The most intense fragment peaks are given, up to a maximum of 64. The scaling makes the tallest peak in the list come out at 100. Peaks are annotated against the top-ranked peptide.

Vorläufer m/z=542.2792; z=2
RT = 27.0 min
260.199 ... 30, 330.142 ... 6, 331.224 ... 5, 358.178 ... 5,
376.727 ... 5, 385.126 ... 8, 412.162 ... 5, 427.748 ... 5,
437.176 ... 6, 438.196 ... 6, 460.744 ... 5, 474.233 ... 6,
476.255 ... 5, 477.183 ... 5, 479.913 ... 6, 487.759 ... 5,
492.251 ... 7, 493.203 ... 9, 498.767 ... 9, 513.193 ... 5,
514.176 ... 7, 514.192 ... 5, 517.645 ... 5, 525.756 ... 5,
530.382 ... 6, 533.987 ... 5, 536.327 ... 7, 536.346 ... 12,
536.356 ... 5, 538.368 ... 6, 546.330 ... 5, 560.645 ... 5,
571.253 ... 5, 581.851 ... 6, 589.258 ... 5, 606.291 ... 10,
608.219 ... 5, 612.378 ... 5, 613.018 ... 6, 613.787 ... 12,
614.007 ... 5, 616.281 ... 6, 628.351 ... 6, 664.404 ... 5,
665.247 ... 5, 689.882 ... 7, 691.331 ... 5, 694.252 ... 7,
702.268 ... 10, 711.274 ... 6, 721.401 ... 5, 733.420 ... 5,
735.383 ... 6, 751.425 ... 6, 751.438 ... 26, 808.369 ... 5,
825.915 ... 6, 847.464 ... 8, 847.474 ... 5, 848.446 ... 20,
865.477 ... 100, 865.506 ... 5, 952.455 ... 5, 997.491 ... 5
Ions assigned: 260.199 = y2 | 330.142 = int(NSQ) | 493.203 = int(NSQY) | 498.767 = y8++ | 536.346 = y4 | 664.404 = y5 | 694.252 = b6-NH3 | 711.274 = b6 | 733.420 = y6-H2O | 751.438 = y6 | 847.464 = y7-H2O | 848.446 = y7-NH3 | 865.477 = y7 | 952.455 = b8
Shortlist: {"SMNSQYLKL": "confident"}
Modifications: none | Molecular formula: C47H78N12O15S | Mass error: +0.8 ppm | Matched intensity: 46% | Bond coverage: 8 of 8 | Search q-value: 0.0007 | Source protein: Lysosomal protective protein (Ctsa, P16675) | Taxon: Mus musculus | Observed mass: 1082.544 Da

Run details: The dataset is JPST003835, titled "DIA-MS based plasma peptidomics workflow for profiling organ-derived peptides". Organism: Mus musculus. Experimental condition: material: liver; extract: endogenous peptide extract. Prep note: protease digestion skipped. For these measurements the instrument was timsTOF HT.